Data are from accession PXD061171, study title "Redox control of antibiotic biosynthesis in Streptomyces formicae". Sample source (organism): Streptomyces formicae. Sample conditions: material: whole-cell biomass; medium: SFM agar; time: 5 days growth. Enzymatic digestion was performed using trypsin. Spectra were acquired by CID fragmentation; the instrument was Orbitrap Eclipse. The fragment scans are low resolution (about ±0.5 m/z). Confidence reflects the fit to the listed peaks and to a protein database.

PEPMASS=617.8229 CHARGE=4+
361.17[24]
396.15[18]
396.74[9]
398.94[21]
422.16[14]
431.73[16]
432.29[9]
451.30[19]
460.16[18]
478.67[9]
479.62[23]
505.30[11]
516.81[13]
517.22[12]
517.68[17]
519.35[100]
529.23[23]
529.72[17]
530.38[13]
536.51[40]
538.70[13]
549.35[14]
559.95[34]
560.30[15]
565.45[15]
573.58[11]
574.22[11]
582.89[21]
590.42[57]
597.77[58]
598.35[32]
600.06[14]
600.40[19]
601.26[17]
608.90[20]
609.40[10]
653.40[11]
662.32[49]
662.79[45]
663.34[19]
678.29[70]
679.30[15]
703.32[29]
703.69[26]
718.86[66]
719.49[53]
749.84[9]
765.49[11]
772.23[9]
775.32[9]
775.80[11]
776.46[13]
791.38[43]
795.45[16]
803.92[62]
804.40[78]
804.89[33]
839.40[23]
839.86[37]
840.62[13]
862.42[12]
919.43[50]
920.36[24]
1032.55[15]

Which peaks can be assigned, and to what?
y3 at 361.17; y9++ at 529.23; y14+++ at 536.51; b2 at 549.35; y15+++ at 559.95; y10++ or y16+++ at 597.77; y11++ at 662.32; b3 at 678.29; b3 M+1 at 679.30; y12++ at 718.86; y13++ at 775.32; b4 at 791.38; y14++ at 803.92; y15++ at 839.86; b5 at 862.42; b6 at 919.43; b6 M+1 at 920.36; b7 at 1032.55

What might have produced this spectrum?
(tmtpro)-EDELAGLLEHTIPNRDGER
Conf.: confident
Not ruled out: none

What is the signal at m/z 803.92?
The peak at m/z 803.92 is y14++: the last 14 residues (GLLEHTIPNRDGER), charge 2+.

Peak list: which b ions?
b2, b3, b4, b5, b6 and b7.

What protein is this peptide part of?
DNA-directed RNA polymerase subunit beta (rpoB, A0A291QE99), residues 967 to 985.

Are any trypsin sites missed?
Missed cleavage count: 1; located after R15.